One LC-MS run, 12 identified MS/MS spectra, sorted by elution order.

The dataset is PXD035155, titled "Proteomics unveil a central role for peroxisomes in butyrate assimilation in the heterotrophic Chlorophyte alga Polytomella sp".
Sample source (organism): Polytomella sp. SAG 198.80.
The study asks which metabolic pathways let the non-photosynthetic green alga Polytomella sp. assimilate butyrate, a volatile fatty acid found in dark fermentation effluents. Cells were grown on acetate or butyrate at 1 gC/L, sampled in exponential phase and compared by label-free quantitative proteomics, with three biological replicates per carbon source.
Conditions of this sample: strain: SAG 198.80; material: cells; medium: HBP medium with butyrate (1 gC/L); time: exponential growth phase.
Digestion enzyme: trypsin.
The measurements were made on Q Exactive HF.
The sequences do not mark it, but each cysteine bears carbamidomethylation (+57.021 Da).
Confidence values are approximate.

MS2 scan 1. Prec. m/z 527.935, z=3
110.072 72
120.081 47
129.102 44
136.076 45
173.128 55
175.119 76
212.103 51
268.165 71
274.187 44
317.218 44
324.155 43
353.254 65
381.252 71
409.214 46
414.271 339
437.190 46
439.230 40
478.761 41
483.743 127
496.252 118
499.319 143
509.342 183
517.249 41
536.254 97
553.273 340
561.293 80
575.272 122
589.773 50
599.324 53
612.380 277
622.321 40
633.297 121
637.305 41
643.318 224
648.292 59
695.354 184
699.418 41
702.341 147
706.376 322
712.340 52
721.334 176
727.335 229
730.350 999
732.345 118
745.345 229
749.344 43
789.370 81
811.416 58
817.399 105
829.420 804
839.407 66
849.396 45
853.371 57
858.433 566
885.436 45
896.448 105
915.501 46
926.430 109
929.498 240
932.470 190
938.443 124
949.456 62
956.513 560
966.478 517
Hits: {"HSTLNPPEPFSIDK": 0.90}
Cleavages seen: 4 of 13
Precursor neutral mass: 1580.783 Da
Annotation:
ion	m/z
y6	706.376
y8	932.470
b4	439.230
b5	553.273
y1-H2O	129.102
y7-H2O	817.399
y7-H2O++	409.214
b5-NH3	536.254
b6-NH3	633.297
b7-NH3	730.350
int. PPE	324.155
imm H	110.072
imm F	120.081

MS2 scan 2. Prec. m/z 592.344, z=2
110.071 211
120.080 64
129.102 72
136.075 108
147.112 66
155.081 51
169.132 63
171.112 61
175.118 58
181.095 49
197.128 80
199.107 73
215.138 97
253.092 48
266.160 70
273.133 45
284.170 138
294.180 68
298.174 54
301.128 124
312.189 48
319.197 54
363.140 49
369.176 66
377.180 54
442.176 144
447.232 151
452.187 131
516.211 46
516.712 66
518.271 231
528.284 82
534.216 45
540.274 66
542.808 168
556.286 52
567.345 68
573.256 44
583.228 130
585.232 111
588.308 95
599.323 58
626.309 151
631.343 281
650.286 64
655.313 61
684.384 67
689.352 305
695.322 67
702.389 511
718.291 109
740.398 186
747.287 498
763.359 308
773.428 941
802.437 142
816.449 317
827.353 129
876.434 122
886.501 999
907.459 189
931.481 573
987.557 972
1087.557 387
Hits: {"VPTLAALAYHK": 0.99}
Cleavages seen: 9 of 10
Precursor neutral mass: 1182.673 Da
Annotation:
ion	m/z
y1	147.112
y2	284.170
y3	447.232
y4	518.271
y6	702.389
y7	773.428
y8	886.501
y9	987.557
y10++	542.808
b2	197.128
b3	298.174
y1-H2O	129.102
y2-H2O	266.160
a2	169.132
int. PT-CO	171.112
int. PT-H2O	181.095
int. PT	199.107
int. TL	215.138
int. YH-CO	273.133
int. PTL-H2O	294.180
int. YH	301.128
int. PTL	312.189
int. PTLAAL	567.345
imm H	110.071
imm Y	136.075

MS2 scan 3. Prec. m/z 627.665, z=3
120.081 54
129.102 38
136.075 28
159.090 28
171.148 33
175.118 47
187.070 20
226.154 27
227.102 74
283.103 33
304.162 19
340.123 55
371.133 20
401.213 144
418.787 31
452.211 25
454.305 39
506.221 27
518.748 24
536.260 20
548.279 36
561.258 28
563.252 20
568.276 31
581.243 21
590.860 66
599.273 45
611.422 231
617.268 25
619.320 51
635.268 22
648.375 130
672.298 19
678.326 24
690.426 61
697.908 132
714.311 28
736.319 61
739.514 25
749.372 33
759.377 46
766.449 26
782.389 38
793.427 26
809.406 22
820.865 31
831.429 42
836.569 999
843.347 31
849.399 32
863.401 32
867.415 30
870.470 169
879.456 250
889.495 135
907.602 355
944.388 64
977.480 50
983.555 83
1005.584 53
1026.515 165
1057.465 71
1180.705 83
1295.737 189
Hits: {"EGGGGEVDSWAPKPLLLR": 0.99}
Cleavages seen: 9 of 17
Precursor neutral mass: 1879.973 Da
Annotation:
ion	m/z
y1	175.118
y5	611.422
y6	739.514
y7	836.569
y7++	418.787
y8	907.602
y8++	454.305
y10	1180.705
y10++	590.860
y11	1295.737
y11++	648.375
y12++	697.908
b2	187.070
b4-H2O	283.103
b5-H2O	340.123
int. PK	226.154
imm W	159.090

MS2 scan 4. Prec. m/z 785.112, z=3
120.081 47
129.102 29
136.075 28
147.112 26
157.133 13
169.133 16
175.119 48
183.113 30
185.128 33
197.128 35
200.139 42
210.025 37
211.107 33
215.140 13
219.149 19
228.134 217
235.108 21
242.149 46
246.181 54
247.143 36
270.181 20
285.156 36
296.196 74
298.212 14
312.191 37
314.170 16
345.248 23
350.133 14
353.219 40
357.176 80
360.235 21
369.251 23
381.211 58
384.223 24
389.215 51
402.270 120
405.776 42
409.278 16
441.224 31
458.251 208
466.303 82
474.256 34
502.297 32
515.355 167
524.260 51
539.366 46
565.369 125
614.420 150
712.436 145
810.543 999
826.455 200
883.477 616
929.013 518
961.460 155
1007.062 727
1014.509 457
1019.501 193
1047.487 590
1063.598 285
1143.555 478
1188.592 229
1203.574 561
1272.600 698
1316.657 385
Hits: {"LNLGVGAYRDENLQPVVLGVVK": 0.99}
Cleavages seen: 11 of 21
Precursor neutral mass: 2352.314 Da
Annotation:
ion	m/z
y1	147.112
y2	246.181
y3	345.248
y4	402.270
y5	515.355
y6	614.420
y8	810.543
y8++	405.776
y17++	929.013
y19++	1007.062
y20++	1063.598
b2	228.134
b11	1188.592
y1-H2O	129.102
b2-NH3	211.107
b4-NH3	381.211
a2	200.139
int. LGV	270.181
int. NLG	285.156
int. PVV	296.196
int. ENL	357.176
int. VVLG	369.251
int. NLGV	384.223
int. PVVL	409.278
int. PVVLG	466.303
int. PVVLGV	565.369
imm Y	136.075
Probably mixed in: IAIEEMGGPTIPWR/2 at m/z 785.41, with y1 175.119, b2 185.128, b3 298.212, y3 458.251, y7 826.455, y8 883.477, y10 1143.555, y11 1272.600

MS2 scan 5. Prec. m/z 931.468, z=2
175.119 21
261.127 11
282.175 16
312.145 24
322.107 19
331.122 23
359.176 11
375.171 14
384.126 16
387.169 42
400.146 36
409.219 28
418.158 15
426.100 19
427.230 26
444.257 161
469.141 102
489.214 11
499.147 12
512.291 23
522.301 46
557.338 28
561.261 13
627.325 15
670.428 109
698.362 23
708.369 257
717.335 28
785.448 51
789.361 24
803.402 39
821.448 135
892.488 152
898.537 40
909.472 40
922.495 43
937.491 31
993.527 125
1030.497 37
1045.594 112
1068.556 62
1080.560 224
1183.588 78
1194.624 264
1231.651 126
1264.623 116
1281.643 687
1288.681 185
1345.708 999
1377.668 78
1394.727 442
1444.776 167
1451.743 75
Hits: {"TNDSVGGGEFLDLIPTAR": 0.99}
Cleavages seen: 12 of 17
Precursor neutral mass: 1860.921 Da
Annotation:
ion	m/z
y1	175.119
y4	444.257
y5	557.338
y6	670.428
y7	785.448
y8	898.537
y9	1045.594
y11	1231.651
y12	1288.681
y13	1345.708
y14	1444.776
b3	331.122
b4	418.158
y4-NH3	427.230
b4-H2O	400.146

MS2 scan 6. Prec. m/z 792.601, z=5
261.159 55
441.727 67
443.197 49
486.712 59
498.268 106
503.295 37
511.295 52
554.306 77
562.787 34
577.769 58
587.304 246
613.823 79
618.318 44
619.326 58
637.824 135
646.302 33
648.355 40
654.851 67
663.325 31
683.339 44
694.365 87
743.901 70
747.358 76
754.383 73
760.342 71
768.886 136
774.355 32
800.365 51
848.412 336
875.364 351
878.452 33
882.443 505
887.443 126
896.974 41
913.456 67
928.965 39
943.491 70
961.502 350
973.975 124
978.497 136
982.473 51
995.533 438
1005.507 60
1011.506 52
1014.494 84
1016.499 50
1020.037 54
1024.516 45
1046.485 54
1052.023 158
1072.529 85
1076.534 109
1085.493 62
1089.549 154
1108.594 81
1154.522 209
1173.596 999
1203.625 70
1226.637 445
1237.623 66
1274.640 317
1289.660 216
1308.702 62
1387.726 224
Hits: {"IGHFVEAQILEALDVDYVDESEVLTPADEIHHINK": 0.99}
Cleavages seen: 18 of 34
Precursor neutral mass: 3957.969 Da
Annotation:
ion	m/z
y2	261.159
y4	511.295
y5	648.355
y8	1005.507
y9	1076.534
y10	1173.596
y10++	587.304
y11	1274.640
y11++	637.824
y12	1387.726
y12++	694.365
y13++	743.901
y17++	973.975
b5	554.306
b6	683.339
b7	754.383
b8	882.443
b8++	441.727
b9	995.533
b9++	498.268
b10	1108.594
b11++	619.326
b12	1308.702
b12++	654.851
y18-H2O++	1014.494
b9-NH3	978.497

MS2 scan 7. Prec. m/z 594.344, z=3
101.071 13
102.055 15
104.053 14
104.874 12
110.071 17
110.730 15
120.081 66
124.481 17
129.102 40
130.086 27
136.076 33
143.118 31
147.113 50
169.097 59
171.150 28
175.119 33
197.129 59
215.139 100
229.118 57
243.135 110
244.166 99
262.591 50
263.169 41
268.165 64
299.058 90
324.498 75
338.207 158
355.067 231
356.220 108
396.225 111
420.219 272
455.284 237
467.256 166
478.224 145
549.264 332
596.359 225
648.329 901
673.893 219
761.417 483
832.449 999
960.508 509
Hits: {"ELLVVPAVQAIVESTGR": 0.99}
Cleavages seen: 10 of 16
Precursor neutral mass: 1780.010 Da
Annotation:
ion	m/z
y1	175.119
y4	420.219
y5	549.264
y6	648.329
y7	761.417
y8	832.449
y9	960.508
b2	243.135
b3	356.220
b4	455.284
b3-H2O	338.207
a1	102.055
a2	215.139
int. PA	169.097
int. VP	197.129
int. VE	229.118
int. VPA	268.165
int. PAVQ	396.225
imm Q	101.071

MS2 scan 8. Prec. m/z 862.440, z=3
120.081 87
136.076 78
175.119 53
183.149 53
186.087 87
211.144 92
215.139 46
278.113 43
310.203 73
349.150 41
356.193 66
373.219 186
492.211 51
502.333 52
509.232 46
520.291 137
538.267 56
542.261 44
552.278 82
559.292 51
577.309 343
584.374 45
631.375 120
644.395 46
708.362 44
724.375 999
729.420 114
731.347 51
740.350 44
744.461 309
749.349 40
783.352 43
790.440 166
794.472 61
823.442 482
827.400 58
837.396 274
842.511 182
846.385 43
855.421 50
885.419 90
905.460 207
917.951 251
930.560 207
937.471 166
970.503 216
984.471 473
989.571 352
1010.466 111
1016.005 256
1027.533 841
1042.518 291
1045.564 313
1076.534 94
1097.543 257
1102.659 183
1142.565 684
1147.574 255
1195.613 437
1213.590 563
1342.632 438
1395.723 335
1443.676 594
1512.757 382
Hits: {"ANYPIITAANLTEADGFVFGFPTR": 0.99}
Cleavages seen: 15 of 23
Precursor neutral mass: 2584.298 Da
Annotation:
ion	m/z
y1	175.119
y3	373.219
y4	520.291
y5	577.309
y6	724.375
y7	823.442
y8	970.503
y9	1027.533
y10	1142.565
y11	1213.590
y12	1342.632
y13	1443.676
b2	186.087
b3	349.150
b5	559.292
y3-NH3	356.193
y15-NH3++	827.400
b5-NH3	542.261
int. PI-CO	183.149
int. PI	211.144
int. IT	215.139
int. NY	278.113
imm F	120.081
imm Y	136.076

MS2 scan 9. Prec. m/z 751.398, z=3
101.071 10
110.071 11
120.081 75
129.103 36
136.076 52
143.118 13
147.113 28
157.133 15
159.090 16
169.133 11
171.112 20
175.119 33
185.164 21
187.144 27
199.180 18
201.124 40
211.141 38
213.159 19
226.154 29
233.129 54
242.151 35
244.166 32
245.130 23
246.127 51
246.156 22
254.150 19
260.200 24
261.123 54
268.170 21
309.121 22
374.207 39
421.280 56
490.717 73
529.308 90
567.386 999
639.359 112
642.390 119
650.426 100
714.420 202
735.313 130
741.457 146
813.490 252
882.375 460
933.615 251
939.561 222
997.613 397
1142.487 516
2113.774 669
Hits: {"CLGQEFFPYLAIVM(ox)PPLLK": 0.99}
Cleavages seen: 10 of 18
Precursor neutral mass: 2251.172 Da
Annotation:
ion	m/z
y1	147.113
y2	260.200
y3++	187.144
y5	567.386
y6	714.420
y7	813.490
y9	997.613
b6	735.313
b7	882.375
b9	1142.487
y1-H2O	129.103
y6-CH4SO	650.426
y9-CH4SO	933.615
a2	246.127
int. LG-CO	143.118
int. LG	171.112
int. IV-CO	185.164
int. IV	213.159
int. PY-CO	233.129
int. FP	245.130
int. PY	261.123
int. PYL	374.207
int. PPLL	421.280
imm Q	101.071
imm F	120.081
imm Y	136.076

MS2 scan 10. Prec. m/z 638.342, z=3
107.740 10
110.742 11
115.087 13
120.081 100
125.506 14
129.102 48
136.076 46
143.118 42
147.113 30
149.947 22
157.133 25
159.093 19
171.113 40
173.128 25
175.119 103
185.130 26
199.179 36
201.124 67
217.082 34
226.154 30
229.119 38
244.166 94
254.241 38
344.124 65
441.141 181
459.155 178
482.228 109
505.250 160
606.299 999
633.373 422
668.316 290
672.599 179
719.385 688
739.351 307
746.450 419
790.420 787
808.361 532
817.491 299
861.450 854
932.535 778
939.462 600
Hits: {"APNAQWASLLAALTCGLR": 0.99}
Cleavages seen: 10 of 17
Precursor neutral mass: 1912.004 Da
Annotation:
ion	m/z
y1	175.119
y4	505.250
y5	606.299
y6	719.385
y7	790.420
y8	861.450
b5	482.228
b6	668.316
b7	739.351
b9	939.462
b8-H2O	808.361
int. GL-CO	143.118
int. GL	171.113
int. SL-CO	173.128
int. SL	201.124
imm W	159.093

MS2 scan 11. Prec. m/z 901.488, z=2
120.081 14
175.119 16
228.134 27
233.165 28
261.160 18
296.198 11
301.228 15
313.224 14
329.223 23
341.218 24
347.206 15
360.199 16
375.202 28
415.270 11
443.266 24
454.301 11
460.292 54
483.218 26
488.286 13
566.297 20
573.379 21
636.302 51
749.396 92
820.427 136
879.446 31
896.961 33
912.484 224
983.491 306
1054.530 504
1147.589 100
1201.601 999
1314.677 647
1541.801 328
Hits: {"FLGGLLFAYALFEANR": 0.99}
Cleavages seen: 11 of 15
Precursor neutral mass: 1800.961 Da
Annotation:
ion	m/z
y1	175.119
y3	360.199
y5	636.302
y6	749.396
y7	820.427
y8	983.491
y9	1054.530
y10	1201.601
y11	1314.677
y14	1541.801
b2	261.160
b4	375.202
b5	488.286
a2	233.165
a4	347.206
a5	460.292
int. LGG	228.134
int. LGGL	341.218
imm F	120.081

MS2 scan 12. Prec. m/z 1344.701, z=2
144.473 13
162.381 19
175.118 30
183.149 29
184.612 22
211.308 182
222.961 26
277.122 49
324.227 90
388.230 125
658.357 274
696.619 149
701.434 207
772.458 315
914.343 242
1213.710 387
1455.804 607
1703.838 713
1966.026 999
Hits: {"GNYPLLIM(ox)AEDIEQEALATLVVNR": 0.90}
Cleavages seen: 7 of 23
Precursor neutral mass: 2687.387 Da
Annotation:
ion	m/z
y1	175.118
y3	388.230
y6	701.434
y7	772.458
y11	1213.710
y13	1455.804
b6	658.357
int. PLL	324.227